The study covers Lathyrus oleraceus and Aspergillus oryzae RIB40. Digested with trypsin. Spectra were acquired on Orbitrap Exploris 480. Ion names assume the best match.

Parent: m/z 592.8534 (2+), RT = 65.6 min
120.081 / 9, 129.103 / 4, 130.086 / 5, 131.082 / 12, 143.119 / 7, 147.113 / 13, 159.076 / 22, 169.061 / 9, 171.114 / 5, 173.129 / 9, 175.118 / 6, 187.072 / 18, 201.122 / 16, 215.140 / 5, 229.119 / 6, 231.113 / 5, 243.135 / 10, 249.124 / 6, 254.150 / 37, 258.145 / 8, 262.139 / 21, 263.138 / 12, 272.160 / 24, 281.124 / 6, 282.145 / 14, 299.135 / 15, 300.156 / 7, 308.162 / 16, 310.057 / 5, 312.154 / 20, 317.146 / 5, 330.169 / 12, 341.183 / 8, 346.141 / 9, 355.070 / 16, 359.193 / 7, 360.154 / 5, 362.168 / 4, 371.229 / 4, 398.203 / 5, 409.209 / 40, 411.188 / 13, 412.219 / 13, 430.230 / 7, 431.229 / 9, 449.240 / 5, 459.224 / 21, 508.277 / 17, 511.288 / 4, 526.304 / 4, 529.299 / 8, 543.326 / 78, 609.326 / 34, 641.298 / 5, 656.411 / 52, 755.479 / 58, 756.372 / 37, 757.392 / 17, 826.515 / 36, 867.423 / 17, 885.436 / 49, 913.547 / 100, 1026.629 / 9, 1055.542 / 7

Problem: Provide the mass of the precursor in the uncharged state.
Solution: Result 1183.692 Da; calc: (m/z − 1.00728) × 2.

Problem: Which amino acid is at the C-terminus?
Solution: That is arginine (R).

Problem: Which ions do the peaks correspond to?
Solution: {"y1 +R": 175.118, "y5": 543.326, "y6 +L": 656.411, "y7 +V": 755.479, "y8 +A": 826.515, "y9 +S": 913.547, "y10 +I": 1026.629, "b2 +SA": 159.076, "b3 +I": 272.160, "b4 +S": 359.193, "b5 +A": 430.230, "b6 +V": 529.299, "y5-NH3": 526.304, "b3-H2O": 254.150, "b4-H2O": 341.183, "b5-H2O": 412.219, "b6-H2O": 511.288, "a2": 131.082, "int(AV-CO)": 143.119, "int(AV)": 171.114, "int(IS-CO)": 173.129, "int(IS)": 201.122, "int(SAV)": 258.145, "int(ISAV)": 371.229}

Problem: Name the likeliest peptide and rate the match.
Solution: SAISAVLPALSR - 0.99

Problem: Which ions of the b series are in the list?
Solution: b2, b3, b4, b5 and b6.